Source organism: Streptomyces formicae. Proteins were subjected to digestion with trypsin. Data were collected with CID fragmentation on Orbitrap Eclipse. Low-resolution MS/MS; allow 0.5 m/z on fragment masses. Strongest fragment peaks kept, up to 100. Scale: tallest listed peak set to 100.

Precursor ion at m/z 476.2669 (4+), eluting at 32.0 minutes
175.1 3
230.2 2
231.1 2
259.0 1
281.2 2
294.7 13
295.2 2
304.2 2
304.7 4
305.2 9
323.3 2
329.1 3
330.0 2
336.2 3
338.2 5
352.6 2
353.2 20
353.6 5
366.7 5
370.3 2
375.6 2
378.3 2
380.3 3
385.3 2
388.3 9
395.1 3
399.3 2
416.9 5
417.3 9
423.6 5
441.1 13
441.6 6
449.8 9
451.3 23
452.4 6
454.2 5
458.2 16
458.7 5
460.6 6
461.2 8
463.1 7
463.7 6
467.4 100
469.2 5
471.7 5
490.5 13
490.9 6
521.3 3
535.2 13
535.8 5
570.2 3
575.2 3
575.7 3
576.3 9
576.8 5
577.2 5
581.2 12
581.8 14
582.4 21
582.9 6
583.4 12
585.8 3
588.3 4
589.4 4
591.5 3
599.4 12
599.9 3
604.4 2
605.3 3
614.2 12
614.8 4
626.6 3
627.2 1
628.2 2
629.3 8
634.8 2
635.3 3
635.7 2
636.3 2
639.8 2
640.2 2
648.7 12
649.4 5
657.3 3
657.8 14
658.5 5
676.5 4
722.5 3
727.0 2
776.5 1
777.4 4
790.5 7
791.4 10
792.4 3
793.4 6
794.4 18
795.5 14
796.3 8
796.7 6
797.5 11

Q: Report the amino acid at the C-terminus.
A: Lysine [K].

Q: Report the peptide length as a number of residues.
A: It contains 11 residues.

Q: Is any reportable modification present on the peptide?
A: Yes, the peptide carries a TMTpro tag on the N-terminus and a TMTpro tag on K11.

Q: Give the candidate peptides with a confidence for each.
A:
* (tmtpro)-REDLNHTGSHK(tmtpro) (99%)

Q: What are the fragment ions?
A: 451.3 -> y1, 588.3 -> y2, 294.7 -> y2^2+, 417.3 -> y5^2+, 599.4 -> y8^2+, 461.2 -> b1, 353.2 -> b3^2+, 535.2 -> b6^2+, 614.2 -> b8^2+, 657.8 -> b9^2+, 452.4 -> y1 isotope

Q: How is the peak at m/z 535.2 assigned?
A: m/z 535.2 is labelled b6^2+, which refers to the first 6 residues (REDLNH), charge 2+.

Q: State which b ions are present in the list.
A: b1, b3, b6, b8 and b9.

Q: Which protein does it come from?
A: Tryptophan synthase beta chain (trpB, A0ABY3WQZ0), residues 90 to 100.

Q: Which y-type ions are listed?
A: y1, y2, y5 and y8.